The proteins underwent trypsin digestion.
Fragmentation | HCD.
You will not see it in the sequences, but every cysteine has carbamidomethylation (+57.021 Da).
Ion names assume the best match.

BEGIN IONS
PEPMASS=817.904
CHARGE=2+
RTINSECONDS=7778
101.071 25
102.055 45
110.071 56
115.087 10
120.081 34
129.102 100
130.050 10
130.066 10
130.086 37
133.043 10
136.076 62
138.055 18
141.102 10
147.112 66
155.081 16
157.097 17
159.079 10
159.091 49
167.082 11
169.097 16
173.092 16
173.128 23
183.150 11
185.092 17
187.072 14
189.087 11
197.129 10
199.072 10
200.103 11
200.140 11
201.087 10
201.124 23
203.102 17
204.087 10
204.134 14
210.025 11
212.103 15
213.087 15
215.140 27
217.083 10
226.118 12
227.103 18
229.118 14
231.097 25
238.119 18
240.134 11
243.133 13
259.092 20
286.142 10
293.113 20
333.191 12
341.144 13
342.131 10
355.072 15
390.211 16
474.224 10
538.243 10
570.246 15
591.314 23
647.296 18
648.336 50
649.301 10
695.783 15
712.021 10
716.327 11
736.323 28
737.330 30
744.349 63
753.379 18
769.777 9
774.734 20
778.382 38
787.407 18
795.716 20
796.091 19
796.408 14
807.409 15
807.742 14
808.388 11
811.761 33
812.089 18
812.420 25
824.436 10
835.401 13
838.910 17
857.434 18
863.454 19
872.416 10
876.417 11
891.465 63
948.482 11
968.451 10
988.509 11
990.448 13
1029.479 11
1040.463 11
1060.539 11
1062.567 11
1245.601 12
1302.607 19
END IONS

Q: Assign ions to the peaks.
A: y1 = 147.112, y2 = 333.191, y3 = 390.211, y5 = 647.296, y6 = 744.349, y7 = 857.434, y10++ = 591.314, y11++ = 648.336, b7 = 778.382, b8 = 891.465, b11 = 1245.601, y1-H2O = 129.102, y1-NH3 = 130.086, y13-H2O++ = 753.379, a2 = 197.129, imm(Q) = 101.071, imm(C(cam)) = 133.043, imm(W) = 159.091

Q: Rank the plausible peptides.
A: (-17.03)-QLDNPARIPPCGWK (90%)